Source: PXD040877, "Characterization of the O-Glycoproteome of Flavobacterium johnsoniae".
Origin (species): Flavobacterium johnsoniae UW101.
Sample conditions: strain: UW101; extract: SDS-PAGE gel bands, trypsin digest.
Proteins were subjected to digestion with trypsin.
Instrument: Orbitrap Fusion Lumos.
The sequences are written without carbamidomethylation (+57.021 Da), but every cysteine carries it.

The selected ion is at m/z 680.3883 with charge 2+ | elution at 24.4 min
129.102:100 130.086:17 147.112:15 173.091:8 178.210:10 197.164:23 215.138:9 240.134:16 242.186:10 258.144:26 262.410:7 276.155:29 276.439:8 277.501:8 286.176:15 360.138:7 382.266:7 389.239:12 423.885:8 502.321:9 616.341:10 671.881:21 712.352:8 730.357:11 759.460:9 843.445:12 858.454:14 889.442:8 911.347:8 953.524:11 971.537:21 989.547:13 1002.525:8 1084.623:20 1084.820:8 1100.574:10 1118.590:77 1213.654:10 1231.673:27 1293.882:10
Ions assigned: 147.112 (y1), 276.155 (y2), 389.239 (y3), 502.321 (y4), 759.460 (y6), 989.547 (y8), 1118.590 (y9), 1231.673 (y10), 616.341 (y10 2+), 242.186 (b2), 730.357 (b6), 858.454 (b7), 971.537 (b8), 1084.623 (b9), 1213.654 (b10), 129.102 (y1-H2O), 130.086 (y1-NH3), 258.144 (y2-H2O), 1100.574 (y9-H2O), 712.352 (b6-H2O), 953.524 (b8-H2O), 360.138 (EET internal)
Leading candidate: KIEETEKLIEK
Estimated confidence: confident
Modified residues: none
Chemical formula: C60H106N14O21
Error: -2.7 ppm
Matched intensity: 71%
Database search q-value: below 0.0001
Neutral mass: 1358.762 Da